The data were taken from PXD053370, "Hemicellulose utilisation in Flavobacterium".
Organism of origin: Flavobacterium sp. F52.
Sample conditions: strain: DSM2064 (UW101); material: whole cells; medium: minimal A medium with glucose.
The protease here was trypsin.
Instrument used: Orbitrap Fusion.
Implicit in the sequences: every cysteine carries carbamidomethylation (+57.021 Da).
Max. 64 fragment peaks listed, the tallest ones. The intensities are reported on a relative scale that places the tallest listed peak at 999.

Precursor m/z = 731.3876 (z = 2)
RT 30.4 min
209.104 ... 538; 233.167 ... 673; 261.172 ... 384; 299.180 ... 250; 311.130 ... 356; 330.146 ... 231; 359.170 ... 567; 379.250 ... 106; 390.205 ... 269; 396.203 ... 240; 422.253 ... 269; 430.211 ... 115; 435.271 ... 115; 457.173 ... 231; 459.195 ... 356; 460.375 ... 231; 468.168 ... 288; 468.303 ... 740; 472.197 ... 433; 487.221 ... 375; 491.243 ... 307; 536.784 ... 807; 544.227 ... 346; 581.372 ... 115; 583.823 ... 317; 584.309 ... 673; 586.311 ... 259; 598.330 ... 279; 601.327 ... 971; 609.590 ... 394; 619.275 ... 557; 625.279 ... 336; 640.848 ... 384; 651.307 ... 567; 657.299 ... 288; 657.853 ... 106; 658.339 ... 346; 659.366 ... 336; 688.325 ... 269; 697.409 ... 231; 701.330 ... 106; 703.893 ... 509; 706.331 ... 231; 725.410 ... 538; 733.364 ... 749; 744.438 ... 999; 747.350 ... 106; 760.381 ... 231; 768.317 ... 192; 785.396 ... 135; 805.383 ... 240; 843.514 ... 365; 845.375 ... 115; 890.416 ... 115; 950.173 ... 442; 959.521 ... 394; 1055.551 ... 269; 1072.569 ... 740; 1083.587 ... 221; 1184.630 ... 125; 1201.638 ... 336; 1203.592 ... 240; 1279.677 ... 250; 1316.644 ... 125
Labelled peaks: y5 at 581.372, y6 at 744.438, y7 at 843.514, y7++ at 422.253, y9 at 1072.569, y9++ at 536.784, y10 at 1201.638, y11++ at 657.853, b3 at 390.205, b5 at 619.275, b11++ at 658.339, y9-NH3 at 1055.551, b4-NH3 at 487.221, a2 at 233.167, int IAHL at 435.271
Peptide matches:
1. FIENDVYIAHLK	0.99
Calculated mass: 1460.7664 Da
Error: -3.9 ppm
Explained intensity: 28%
Backbone bonds with an ion: 7 of 11
Observed mass: 1460.761 Da